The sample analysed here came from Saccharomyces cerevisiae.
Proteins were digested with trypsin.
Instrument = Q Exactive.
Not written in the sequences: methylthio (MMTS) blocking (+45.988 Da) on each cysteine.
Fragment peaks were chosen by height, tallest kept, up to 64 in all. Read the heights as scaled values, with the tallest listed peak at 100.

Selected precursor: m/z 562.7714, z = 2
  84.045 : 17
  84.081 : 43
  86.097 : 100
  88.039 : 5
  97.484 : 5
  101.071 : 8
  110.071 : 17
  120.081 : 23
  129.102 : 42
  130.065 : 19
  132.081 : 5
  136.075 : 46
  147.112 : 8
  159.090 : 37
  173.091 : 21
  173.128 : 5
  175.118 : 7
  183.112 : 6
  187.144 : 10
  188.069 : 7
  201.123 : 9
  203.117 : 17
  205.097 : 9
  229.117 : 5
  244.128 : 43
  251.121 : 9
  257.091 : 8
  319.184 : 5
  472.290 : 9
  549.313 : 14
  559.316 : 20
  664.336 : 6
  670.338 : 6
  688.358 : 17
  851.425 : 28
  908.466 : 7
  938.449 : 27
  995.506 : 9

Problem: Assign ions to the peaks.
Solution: 175.118 y1 +R, 472.290 y4 +PLS, 559.316 y5 +S, 688.358 y6 +E, 851.425 y7 +Y, 938.449 y8 +S, 173.128 int(LS-CO), 183.112 int(LS-H2O), 201.123 int(LS), 84.045 imm E-H2O, 86.097 imm L/I, 136.075 imm Y, 159.090 imm W

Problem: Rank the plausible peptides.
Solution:
1. WSYESPLSR (high, 99%)

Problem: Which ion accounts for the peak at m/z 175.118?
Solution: The ion at m/z 175.118 is y1, corresponding to the last residue (R), charge 1+.

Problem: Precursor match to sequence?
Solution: That is an error of -1.4 ppm, since the calculated m/z is 562.7722.

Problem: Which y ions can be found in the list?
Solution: y1, y4, y5, y6, y7 and y8.

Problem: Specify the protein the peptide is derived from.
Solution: Nuclear fusion protein FUS1 (FUS1, P11710), residues 252 to 260.